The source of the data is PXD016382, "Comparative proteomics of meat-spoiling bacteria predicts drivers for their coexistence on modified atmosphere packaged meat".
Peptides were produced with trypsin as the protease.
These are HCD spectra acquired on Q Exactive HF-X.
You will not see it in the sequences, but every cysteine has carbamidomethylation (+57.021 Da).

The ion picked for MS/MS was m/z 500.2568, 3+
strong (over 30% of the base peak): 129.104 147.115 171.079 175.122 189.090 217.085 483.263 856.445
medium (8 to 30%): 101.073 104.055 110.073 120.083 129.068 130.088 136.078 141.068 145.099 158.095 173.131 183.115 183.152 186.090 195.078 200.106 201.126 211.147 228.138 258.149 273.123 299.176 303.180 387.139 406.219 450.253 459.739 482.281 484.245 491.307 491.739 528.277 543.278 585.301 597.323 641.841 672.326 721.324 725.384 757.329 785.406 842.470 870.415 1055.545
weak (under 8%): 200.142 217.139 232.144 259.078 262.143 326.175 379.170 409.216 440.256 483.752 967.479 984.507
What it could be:
1) TDLNAQALEHMQK (0.99)
Mods: none
Elemental formula: C62H103N19O22S
Calculated monoisotopic mass: 1497.7246 Da
Share of listed intensity explained: 39%
Backbone bonds with an ion: 10 of 12
Protein match: Putative tetratricopeptide repeat family protein (YrrB) (BTBSAS_110055, A0A2X0QDH7)
Species: Brochothrix thermosphacta
Order taken from the database: T1-D2, M11-Q12
Peaks accounted for:
* 147.115 = y1
* 406.219 = y3
* 543.278 = y4
* 672.326 = y5
* 785.406 = y6
* 856.445 = y7
* 984.507 = y8
* 1055.545 = y9
* 528.277 = y9 2+
* 585.301 = y10 2+
* 641.841 = y11 2+
* 217.085 = b2
* 129.104 = y1-H2O
* 130.088 = y1-NH3
* 258.149 = y2-NH3
* 967.479 = y8-NH3
* 483.752 = y8-H2O 2+
* 484.245 = y8-NH3 2+
* 189.090 = a2
* 299.176 = internal LNA
* 101.073 = imm. Q
* 104.055 = imm. M
* 110.073 = imm. H